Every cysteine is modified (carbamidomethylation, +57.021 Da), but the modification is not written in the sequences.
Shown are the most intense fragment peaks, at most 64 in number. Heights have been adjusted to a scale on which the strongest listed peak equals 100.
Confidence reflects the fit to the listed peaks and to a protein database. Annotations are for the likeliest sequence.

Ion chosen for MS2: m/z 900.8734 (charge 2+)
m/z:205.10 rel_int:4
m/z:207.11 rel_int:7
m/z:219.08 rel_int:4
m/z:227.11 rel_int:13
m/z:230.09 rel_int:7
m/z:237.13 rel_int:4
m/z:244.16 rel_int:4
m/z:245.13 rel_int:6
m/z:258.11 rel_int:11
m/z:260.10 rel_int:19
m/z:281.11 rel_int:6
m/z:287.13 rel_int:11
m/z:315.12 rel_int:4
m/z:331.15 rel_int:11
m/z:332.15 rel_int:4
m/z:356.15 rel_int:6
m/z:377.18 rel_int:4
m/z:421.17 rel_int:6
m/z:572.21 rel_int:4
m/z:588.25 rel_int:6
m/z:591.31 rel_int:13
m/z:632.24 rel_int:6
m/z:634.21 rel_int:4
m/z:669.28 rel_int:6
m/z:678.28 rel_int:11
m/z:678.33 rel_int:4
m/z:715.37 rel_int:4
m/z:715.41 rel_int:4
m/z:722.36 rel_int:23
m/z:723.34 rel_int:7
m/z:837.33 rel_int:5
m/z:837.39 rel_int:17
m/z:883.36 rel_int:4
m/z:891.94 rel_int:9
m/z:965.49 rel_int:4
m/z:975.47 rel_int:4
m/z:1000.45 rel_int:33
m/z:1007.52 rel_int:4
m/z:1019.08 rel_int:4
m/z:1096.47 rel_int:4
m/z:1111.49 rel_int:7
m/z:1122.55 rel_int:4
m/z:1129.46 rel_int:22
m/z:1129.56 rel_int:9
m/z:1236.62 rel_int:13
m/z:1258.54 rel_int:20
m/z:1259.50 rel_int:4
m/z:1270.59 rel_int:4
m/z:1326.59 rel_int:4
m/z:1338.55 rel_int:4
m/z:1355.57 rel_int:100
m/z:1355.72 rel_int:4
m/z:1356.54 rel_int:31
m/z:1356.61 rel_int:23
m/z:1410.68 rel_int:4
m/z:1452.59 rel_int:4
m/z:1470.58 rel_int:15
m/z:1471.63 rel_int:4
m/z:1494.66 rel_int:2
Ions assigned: [(1355.57, "y11"), (1000.45, "y8"), (722.36, "y6"), (1129.46, "y9"), (1258.54, "y10"), (260.10, "b3"), (837.39, "y7"), (1470.58, "y12"), (591.31, "y5"), (678.28, "y11^2"), (258.11, "internal AAD"), (1111.49, "y9-H2O"), (245.13, "y2-NH3"), (669.28, "y11-H2O^2"), (1338.55, "y11-NH3"), (219.08, "internal MS"), (1452.59, "y12-H2O")]
Sequence: GMAADPEEYDMSELSR, very high, 99%
PTMs: none | Elemental formula: C73H113N19O30S2 | Calculated monoisotopic mass: 1799.7342 Da | Share of listed intensity explained: 53% | Cleavages seen: 9 of 15 | Species: Oncorhynchus mykiss | Observed mass: 1799.732 Da

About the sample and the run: Species sampled: Oncorhynchus mykiss. Conditions of this sample: material: posterior intestinal mucosa; treatment: Yersinia ruckeri biotype 2 (A7959-11) bath exposure; time: 3 days post exposure; extract: FASP tryptic digest. Proteolysis was carried out with trypsin. Measured on TripleTOF 5600.